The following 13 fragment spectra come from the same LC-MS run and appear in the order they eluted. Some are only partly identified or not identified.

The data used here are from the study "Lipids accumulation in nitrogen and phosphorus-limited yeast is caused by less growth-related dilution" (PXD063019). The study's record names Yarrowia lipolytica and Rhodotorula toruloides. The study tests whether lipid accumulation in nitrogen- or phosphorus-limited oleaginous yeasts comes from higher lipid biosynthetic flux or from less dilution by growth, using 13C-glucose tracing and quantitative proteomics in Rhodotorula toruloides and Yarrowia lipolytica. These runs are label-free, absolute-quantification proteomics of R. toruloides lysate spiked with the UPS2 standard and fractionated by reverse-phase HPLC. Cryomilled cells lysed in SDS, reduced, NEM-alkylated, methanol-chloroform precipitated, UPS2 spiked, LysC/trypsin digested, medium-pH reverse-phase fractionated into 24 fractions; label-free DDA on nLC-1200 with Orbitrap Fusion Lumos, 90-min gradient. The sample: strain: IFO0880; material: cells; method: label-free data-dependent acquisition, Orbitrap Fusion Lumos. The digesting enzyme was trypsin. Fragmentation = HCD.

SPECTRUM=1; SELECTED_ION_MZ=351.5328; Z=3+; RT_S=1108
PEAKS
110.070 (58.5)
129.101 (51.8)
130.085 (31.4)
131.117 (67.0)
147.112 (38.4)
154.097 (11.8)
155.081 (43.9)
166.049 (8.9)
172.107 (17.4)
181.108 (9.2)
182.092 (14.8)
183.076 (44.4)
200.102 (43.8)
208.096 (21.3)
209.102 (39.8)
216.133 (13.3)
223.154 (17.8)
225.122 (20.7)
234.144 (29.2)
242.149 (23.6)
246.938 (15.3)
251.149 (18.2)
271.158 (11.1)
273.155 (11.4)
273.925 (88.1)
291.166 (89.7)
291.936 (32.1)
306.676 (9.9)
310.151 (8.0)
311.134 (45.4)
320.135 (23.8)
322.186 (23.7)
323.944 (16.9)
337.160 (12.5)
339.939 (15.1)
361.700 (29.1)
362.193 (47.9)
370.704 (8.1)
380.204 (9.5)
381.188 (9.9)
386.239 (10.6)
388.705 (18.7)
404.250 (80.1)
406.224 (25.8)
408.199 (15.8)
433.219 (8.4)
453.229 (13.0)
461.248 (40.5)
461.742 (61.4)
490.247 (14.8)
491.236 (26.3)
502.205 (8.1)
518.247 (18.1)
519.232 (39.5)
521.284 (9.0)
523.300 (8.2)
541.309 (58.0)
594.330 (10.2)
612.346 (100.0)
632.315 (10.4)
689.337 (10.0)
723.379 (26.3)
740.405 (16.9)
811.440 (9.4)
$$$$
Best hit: LQAQAHIGSK
Confidence: firm
Annotation: immonium H 110.070 | y1-H2O 129.101 | y1-NH3 130.085 | y1 147.112 | internal QA-CO 172.107 | internal AH-CO 181.108 | internal QA 200.102 | internal AH 209.102 | y2-H2O 216.133 | internal HI-CO 223.154 | b2-NH3 225.122 | y2 234.144 | b2 242.149 | internal HI 251.149 | y5++ 271.158 | y3-H2O 273.155 | y3 291.166 | y6++ 306.676 | internal AHI 322.186 | internal QAH 337.160 | y7-H2O++ 361.700 | y7-NH3++ 362.193 | y7++ 370.704 | y4-H2O 386.239 | y4 404.250 | y8++ 406.224 | internal AQAH 408.199 | y9-H2O++ 461.248 | y9-NH3++ 461.742 | y5-H2O 523.300 | y5 541.309 | y6-H2O 594.330 | y6 612.346 | b6-NH3 632.315 | y7-NH3 723.379 | y7 740.405 | y8 811.440

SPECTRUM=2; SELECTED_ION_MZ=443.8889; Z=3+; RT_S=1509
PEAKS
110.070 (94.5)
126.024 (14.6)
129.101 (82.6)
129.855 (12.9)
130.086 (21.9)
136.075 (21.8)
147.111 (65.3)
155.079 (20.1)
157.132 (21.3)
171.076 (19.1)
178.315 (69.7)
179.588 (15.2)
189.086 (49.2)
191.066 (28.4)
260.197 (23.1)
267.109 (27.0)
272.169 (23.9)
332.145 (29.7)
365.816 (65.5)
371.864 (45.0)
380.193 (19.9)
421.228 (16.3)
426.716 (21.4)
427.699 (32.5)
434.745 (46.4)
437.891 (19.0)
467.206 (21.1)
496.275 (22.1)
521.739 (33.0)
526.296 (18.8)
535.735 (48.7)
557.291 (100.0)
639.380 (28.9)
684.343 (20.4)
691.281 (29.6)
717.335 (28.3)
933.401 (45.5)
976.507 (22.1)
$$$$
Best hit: SEHEAHLEHIK
Confidence: firm
Annotation: immonium H 110.070 | y1-H2O 129.101 | y1-NH3 130.086 | y1 147.111 | a2 189.086 | y2 260.197 | internal EH 267.109 | y9+++ 371.864 | internal HLE 380.193 | b8++ 467.206 | y4 526.296 | b9++ 535.735 | y9++ 557.291 | y5 639.380 | b6 691.281 | b8 933.401 | y8 976.507

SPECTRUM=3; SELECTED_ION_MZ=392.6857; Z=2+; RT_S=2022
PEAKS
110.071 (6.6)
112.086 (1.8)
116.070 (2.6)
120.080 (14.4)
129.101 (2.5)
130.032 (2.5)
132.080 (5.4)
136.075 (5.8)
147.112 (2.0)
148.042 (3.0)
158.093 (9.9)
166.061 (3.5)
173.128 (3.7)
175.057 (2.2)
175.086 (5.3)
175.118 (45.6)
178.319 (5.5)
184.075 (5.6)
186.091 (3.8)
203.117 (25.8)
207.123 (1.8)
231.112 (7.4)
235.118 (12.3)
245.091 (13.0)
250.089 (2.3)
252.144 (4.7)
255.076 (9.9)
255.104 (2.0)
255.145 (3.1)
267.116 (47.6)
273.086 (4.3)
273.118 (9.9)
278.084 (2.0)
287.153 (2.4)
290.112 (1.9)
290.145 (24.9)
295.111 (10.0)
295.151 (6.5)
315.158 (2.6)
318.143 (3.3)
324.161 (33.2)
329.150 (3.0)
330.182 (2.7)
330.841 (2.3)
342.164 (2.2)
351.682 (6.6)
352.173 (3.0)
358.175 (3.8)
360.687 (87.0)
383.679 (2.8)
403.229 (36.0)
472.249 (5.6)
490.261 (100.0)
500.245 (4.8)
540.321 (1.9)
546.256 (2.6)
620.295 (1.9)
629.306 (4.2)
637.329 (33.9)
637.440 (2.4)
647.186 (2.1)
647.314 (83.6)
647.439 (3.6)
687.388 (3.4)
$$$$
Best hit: M[+15.9949]FSGQAK
Confidence: good
Annotation: immonium F 120.080 | y1-H2O 129.101 | y1 147.112 | b2-CH4SO 231.112 | a2 267.116 | internal SGQ 273.118 | b2 295.111 | b3-CH4SO 318.143 | precursor-CH4SO++ 360.687 | precursor-H2O++ 383.679 | y4 403.229 | y5-H2O 472.249 | y5 490.261 | y6 637.329

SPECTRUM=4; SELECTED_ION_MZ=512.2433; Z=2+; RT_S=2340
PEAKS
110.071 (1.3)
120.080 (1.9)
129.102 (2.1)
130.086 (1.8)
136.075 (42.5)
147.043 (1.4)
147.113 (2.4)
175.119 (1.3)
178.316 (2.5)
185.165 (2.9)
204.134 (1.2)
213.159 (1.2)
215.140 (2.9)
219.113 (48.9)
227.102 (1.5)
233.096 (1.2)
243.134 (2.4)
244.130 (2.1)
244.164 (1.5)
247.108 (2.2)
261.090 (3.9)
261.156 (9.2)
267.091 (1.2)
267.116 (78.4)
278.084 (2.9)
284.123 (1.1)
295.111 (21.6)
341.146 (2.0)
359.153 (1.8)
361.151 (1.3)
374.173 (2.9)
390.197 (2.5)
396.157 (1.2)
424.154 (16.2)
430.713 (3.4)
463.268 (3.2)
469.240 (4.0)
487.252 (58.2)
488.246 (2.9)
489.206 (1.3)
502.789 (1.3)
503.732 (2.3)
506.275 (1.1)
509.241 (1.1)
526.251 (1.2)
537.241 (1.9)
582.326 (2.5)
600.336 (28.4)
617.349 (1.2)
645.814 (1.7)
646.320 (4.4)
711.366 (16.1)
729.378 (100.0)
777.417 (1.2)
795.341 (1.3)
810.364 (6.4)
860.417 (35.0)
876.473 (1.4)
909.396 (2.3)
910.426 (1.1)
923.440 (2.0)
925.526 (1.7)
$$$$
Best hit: YMELPQ[+0.9840]GGK
Confidence: firm
Annotation: y1-H2O 129.102 | y1-NH3 130.086 | immonium Y 136.075 | y1 147.113 | y2 204.134 | internal EL-CO 215.140 | internal PQ[+0.9840] 227.102 | internal ME-CO 233.096 | internal EL 243.134 | y5++ 244.130 | internal ME 261.090 | y3 261.156 | a2 267.116 | internal PQ[+0.9840]G 284.123 | b2 295.111 | internal PQ[+0.9840]GG 341.146 | internal MEL 374.173 | y4 390.197 | a3 396.157 | b3 424.154 | y8++ 430.713 | y5 487.252 | precursor-NH3++ 503.732 | a4 509.241 | b4 537.241 | y6 600.336 | y7-H2O 711.366 | y7 729.378 | y8 860.417

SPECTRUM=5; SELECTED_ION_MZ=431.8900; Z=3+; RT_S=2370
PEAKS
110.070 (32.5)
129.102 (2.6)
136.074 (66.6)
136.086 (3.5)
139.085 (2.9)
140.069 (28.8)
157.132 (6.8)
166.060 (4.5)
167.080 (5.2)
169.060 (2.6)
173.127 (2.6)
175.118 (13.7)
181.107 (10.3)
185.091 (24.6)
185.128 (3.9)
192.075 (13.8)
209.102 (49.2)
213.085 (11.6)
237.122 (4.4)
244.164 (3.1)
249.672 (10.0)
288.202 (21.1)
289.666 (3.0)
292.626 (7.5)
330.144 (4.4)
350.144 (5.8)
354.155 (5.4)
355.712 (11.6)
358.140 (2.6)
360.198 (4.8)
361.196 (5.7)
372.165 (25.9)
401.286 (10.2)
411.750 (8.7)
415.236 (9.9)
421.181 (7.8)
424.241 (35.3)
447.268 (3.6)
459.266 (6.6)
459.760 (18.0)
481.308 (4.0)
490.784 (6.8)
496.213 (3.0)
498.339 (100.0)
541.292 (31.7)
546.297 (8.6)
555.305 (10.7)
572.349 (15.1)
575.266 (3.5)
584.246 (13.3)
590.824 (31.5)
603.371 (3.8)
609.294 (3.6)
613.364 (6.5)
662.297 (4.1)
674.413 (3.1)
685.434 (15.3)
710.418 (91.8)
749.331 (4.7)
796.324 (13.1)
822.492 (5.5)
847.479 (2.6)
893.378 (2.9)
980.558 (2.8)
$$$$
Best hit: [-18.0106]-ETYAHPDPLIR
Confidence: fair
Annotation: immonium H 110.070 | immonium Y 136.074 | y1 175.118 | internal AH-CO 181.107 | a2 185.091 | internal AH 209.102 | b2 213.085 | y4++ 249.672 | y2 288.202 | b5++ 292.626 | internal HPD 350.144 | y6++ 355.712 | b3-H2O 358.140 | y9+++ 361.196 | internal YAH 372.165 | y3 401.286 | y7-H2O++ 415.236 | internal AHPD 421.181 | y7++ 424.241 | y8++ 459.760 | y4-NH3 481.308 | y4 498.339 | y9++ 541.292 | b5 584.246 | y5 613.364 | y6 710.418 | b7 796.324 | y7 847.479 | b8 893.378

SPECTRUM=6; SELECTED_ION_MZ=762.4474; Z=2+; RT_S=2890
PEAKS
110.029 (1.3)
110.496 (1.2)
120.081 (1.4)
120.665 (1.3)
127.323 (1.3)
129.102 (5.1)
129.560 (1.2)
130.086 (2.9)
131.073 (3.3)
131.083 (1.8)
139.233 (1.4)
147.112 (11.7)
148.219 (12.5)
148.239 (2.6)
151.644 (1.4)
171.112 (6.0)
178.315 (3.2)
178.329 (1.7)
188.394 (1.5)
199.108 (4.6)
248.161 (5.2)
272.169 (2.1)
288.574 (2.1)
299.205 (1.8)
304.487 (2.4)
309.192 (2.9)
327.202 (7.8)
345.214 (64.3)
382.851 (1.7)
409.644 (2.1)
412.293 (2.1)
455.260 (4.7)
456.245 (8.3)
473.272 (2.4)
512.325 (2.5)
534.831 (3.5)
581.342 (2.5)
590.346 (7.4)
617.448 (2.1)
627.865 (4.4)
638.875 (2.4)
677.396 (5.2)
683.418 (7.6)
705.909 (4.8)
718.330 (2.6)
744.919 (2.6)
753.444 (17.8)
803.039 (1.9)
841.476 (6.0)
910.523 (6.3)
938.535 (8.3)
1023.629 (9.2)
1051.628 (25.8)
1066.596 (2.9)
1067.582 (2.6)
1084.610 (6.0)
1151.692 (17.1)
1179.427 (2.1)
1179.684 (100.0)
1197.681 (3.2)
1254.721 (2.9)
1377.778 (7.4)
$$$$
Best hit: LGVGISRPSAIQPTK
Confidence: firm
Annotation: y1-H2O 129.102 | y1-NH3 130.086 | y1 147.112 | b2 171.112 | internal PT 199.108 | y2 248.161 | a4 299.205 | b4-H2O 309.192 | b4 327.202 | y3 345.214 | y4-H2O 455.260 | y4-NH3 456.245 | y4 473.272 | b12-H2O++ 581.342 | b12++ 590.346 | y12++ 627.865 | b13++ 638.875 | y13++ 677.396 | b7 683.418 | y14++ 705.909 | precursor-H2O++ 753.444 | y8 841.476 | b10 938.535 | a11 1023.629 | b11 1051.628 | y10-H2O 1066.596 | y10-NH3 1067.582 | y10 1084.610 | a12 1151.692 | b12 1179.684 | y11 1197.681 | y12 1254.721 | b14 1377.778

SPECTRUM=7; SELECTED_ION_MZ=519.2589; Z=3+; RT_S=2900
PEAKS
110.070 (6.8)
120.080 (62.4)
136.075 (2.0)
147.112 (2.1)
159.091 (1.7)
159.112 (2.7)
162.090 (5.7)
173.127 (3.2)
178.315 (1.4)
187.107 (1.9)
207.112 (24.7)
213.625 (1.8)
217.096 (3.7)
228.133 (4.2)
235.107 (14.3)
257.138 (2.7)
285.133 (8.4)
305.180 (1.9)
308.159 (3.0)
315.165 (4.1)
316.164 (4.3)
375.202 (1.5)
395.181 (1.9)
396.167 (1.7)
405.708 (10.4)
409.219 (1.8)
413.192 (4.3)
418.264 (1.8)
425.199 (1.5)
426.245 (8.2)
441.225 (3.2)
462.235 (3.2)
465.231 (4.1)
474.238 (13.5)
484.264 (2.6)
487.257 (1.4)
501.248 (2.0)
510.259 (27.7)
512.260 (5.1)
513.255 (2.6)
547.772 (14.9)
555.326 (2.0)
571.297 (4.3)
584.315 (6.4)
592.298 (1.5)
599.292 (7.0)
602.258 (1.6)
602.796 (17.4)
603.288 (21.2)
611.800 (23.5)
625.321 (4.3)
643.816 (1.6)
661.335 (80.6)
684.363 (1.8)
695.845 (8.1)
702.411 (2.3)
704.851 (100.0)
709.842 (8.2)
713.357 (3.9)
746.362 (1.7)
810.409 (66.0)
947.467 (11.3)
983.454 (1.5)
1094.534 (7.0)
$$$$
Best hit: FSVQFHPESAPGPR
Confidence: firm
Annotation: immonium H 110.070 | immonium F 120.080 | internal SV-CO 159.112 | internal SV 187.107 | a2 207.112 | y4++ 213.625 | b2-H2O 217.096 | internal VQ 228.133 | b2 235.107 | internal FH-CO 257.138 | internal FH 285.133 | internal SVQ 315.165 | b3-H2O 316.164 | internal VQF 375.202 | y8++ 405.708 | y4-NH3 409.219 | internal QFH 413.192 | y4 426.245 | y12+++ 441.225 | b4 462.235 | y9-H2O++ 465.231 | y9++ 474.238 | internal VQFH 512.260 | precursor-H2O+++ 513.255 | y10++ 547.772 | y6 584.315 | y11-H2O++ 602.796 | y11-NH3++ 603.288 | y11++ 611.800 | y12++ 661.335 | y13-H2O++ 695.845 | y13++ 704.851 | y7 713.357 | b6 746.362 | y8 810.409 | y9 947.467 | y10 1094.534

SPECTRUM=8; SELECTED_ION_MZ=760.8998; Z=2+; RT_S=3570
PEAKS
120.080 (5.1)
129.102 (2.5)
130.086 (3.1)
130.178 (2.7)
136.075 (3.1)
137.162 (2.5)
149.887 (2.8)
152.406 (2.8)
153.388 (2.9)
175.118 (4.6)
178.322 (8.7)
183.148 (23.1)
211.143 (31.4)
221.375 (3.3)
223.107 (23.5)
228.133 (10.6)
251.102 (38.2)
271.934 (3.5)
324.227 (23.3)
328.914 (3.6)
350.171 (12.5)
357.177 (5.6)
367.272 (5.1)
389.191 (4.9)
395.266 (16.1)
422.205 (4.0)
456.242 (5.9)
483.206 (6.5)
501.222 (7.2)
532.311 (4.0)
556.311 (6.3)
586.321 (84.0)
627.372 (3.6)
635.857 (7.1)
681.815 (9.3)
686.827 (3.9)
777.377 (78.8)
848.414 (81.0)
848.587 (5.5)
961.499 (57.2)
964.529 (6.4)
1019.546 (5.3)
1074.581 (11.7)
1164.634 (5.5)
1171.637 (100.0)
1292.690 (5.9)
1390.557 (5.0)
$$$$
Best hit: SYVPLIAPSTSTER
Confidence: firm
Annotation: immonium Y 136.075 | y1 175.118 | internal PL-CO 183.148 | internal PL 211.143 | a2 223.107 | b2 251.102 | internal PLI 324.227 | b3 350.171 | internal APST 357.177 | y7++ 389.191 | internal PLIA 395.266 | y11++ 586.321 | y12++ 635.857 | y7 777.377 | y8 848.414 | y9 961.499 | y10 1074.581 | y11 1171.637

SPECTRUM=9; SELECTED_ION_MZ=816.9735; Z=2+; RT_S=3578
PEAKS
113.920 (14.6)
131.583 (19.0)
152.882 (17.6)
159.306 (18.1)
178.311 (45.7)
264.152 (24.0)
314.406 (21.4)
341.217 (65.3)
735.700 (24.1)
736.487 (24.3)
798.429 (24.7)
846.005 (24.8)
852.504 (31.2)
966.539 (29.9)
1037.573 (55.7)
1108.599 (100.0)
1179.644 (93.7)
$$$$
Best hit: LLNLAAANTPSLAHVK
Confidence: good
Annotation: b3 341.217 | y8 852.504 | y9 966.539 | y10 1037.573 | y11 1108.599 | y12 1179.644

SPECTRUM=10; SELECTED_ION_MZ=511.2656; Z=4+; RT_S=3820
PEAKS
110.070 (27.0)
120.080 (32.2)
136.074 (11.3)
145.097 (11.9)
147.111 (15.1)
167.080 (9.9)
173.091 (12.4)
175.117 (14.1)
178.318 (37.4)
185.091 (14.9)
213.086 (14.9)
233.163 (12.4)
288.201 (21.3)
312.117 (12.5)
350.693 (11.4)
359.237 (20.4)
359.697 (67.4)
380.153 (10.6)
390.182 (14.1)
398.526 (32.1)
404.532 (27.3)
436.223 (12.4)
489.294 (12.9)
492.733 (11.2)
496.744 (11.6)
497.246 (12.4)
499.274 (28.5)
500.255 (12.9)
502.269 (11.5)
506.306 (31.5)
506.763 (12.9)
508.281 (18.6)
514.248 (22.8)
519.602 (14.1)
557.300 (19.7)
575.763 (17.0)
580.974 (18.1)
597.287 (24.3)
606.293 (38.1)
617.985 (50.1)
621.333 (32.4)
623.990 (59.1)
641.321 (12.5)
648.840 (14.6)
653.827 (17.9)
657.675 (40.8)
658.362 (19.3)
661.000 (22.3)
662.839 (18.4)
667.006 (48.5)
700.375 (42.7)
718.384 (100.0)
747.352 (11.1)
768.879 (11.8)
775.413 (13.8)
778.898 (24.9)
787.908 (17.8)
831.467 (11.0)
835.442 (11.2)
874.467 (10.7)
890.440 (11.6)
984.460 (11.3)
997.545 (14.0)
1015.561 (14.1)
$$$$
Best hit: ATEALGHE[-18.0106]VHPSLPDFALR
Confidence: fair
Close rivals: ATEALGHEVHPS[-18.0106]LPDFALR [speculative]
Localization is not certain.
Annotation (top candidate): immonium H 110.070 | immonium F 120.080 | a2 145.097 | internal PS-H2O 167.080 | b2 173.091 | y1 175.117 | internal PS 185.091 | internal PD 213.086 | y2 288.201 | y6-H2O++ 350.693 | y3 359.237 | y6++ 359.697 | b12+++ 404.532 | y9-H2O++ 499.274 | y4 506.306 | precursor-H2O++++ 506.763 | y9++ 508.281 | b10++ 514.248 | y14+++ 519.602 | y15+++ 557.300 | y16+++ 580.974 | b12-H2O++ 597.287 | b12++ 606.293 | y5 621.333 | y17+++ 623.990 | b13-H2O++ 653.827 | y18+++ 657.675 | b13++ 662.839 | y6-H2O 700.375 | y6 718.384 | b15++ 768.879 | y14++ 778.898 | y7 831.467 | y15++ 835.442 | b9 890.440 | y9-H2O 997.545 | y9 1015.561

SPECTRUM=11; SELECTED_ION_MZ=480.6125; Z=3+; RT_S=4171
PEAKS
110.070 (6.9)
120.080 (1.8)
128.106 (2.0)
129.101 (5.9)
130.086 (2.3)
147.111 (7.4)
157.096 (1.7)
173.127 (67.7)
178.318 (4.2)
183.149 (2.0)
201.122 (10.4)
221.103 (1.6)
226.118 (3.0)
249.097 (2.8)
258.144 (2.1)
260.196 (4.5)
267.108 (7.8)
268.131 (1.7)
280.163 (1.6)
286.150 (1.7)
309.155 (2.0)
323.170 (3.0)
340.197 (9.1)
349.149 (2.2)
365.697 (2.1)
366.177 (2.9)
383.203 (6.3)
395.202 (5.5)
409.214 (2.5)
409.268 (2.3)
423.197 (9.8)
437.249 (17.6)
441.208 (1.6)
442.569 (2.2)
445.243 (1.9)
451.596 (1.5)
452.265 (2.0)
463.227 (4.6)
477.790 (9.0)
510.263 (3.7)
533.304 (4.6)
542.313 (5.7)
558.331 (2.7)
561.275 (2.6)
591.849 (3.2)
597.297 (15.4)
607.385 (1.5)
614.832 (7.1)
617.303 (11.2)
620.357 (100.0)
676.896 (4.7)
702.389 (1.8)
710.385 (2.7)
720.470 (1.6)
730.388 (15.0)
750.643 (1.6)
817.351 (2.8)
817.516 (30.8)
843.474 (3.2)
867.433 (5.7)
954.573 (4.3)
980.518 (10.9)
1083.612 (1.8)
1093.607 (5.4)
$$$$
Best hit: SLGVEHPLYALLK
Confidence: firm
Annotation: immonium H 110.070 | y1-H2O 129.101 | y1-NH3 130.086 | y1 147.111 | internal GV 157.096 | a2 173.127 | b2 201.122 | internal EH-H2O 249.097 | b3 258.144 | y2 260.196 | internal EH 267.108 | internal VEH 366.177 | y7++ 409.268 | internal GVEH 423.197 | internal PLYA 445.243 | internal VEHP 463.227 | y8++ 477.790 | y9-H2O++ 533.304 | y9++ 542.313 | internal PLYAL 558.331 | y10++ 591.849 | y5 607.385 | y11++ 620.357 | y12++ 676.896 | y6 720.470 | y7 817.516 | y8 954.573 | y9 1083.612

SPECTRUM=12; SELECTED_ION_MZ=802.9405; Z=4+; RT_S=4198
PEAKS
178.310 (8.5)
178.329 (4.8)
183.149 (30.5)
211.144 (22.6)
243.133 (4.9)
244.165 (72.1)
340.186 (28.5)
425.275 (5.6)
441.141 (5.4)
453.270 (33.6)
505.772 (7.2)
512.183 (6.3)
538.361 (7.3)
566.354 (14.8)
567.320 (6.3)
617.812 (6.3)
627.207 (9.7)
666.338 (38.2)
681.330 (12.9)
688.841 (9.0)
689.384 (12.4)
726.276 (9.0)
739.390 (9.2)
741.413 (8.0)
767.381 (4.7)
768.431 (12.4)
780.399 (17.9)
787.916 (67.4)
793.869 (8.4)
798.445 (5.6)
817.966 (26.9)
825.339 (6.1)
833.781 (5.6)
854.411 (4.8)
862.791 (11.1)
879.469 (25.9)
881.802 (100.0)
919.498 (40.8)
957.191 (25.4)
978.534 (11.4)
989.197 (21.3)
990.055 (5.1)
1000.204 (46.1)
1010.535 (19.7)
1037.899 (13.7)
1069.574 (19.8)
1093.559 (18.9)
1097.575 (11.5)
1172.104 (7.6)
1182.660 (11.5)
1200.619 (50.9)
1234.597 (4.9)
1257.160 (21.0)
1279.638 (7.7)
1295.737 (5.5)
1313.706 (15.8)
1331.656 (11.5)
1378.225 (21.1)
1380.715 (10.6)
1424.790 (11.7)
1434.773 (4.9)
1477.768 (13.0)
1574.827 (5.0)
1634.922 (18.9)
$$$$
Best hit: PLELLGSYNPRPVVVPPPSVSPNGQVRDPK
Confidence: firm
Annotation: a2 183.149 | b2 211.144 | internal LE 243.133 | y2 244.165 | b3 340.186 | a4 425.275 | b4 453.270 | y9++ 505.772 | a5 538.361 | b5 566.354 | y14++ 739.390 | y21+++ 741.413 | b14++ 768.431 | y15++ 787.916 | precursor-H2O++++ 798.445 | b15++ 817.966 | y23+++ 833.781 | y24+++ 862.791 | y25+++ 881.802 | y26+++ 919.498 | y27+++ 957.191 | b28+++ 989.197 | y28+++ 1000.204 | y9 1010.535 | y29+++ 1037.899 | y10 1097.575 | y13 1380.715 | y14 1477.768 | y15 1574.827 | b15 1634.922

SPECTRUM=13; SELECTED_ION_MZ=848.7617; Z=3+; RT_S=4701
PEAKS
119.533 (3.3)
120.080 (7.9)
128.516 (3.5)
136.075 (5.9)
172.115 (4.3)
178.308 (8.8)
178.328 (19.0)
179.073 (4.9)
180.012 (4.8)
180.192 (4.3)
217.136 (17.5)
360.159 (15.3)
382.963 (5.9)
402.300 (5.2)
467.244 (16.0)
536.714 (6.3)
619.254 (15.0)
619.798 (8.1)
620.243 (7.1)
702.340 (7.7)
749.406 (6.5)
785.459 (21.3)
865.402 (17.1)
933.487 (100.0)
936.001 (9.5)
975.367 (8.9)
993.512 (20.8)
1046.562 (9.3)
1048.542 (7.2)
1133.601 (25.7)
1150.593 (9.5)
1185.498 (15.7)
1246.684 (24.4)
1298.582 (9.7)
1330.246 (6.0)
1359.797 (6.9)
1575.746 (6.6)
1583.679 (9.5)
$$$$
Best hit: MLDAQN[+0.9840]GEDPLILSLPSPHSGPVR
Confidence: good
Annotation: a2 217.136 | b3 360.159 | y9++ 467.244 | y7 749.406 | y15++ 785.459 | y9 933.487 | y18++ 936.001 | b9 975.367 | y19++ 993.512 | y10 1046.562 | y20-H2O++ 1048.542 | y11 1133.601 | y22++ 1150.593 | b11 1185.498 | y12 1246.684 | b12 1298.582 | y13 1359.797